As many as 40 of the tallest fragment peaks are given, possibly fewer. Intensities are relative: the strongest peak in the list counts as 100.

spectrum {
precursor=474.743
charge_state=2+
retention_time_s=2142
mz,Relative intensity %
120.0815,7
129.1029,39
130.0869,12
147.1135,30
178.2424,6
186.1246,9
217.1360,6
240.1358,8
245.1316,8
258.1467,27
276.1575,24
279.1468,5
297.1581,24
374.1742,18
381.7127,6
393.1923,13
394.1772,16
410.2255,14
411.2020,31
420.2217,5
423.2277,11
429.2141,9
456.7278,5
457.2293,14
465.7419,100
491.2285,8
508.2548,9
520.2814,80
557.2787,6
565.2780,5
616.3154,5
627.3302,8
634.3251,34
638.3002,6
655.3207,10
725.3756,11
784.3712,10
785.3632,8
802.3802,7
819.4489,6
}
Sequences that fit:
* EGKNPFEK [confident, 99%]
Molecular formula: C42H65N11O14 | Calculated monoisotopic mass: 947.4712 Da | Explained intensity: 81% | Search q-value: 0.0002 | Neutral mass: 947.471 Da | Order not fixed by the main ion series: none
Explained peaks: y1 +K at 147.1135, y2 +E at 276.1575, y3 +F at 423.2277, y4 +P at 520.2814, y5 +N at 634.3251, y6++ +K at 381.7127, y7 +G at 819.4489, y7++ at 410.2255, b4 at 429.2141, b7 +PFE at 802.3802, y1-H2O at 129.1029, y1-NH3 at 130.0869, y2-H2O at 258.1467, y5-H2O at 616.3154, b3-H2O at 297.1581, b4-H2O at 411.2020, b5-H2O at 508.2548, b6-H2O at 655.3207, b7-H2O at 784.3712, p-H2O++ at 465.7419, GK internal at 186.1246, PF-CO internal at 217.1360, PF internal at 245.1316, PFE internal at 374.1742, F immonium at 120.0815

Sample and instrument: Source organism: Caenorhabditis elegans. Recorded for this sample: material: whole body; genotype: wild type; treatment: Pseudomonas lurida MYb11; time: 12 h post L4 (young adult); medium: peptone-free medium plates. Proteins were cut into peptides with trypsin. Instrument: Orbitrap Fusion Lumos; fragmentation: HCD.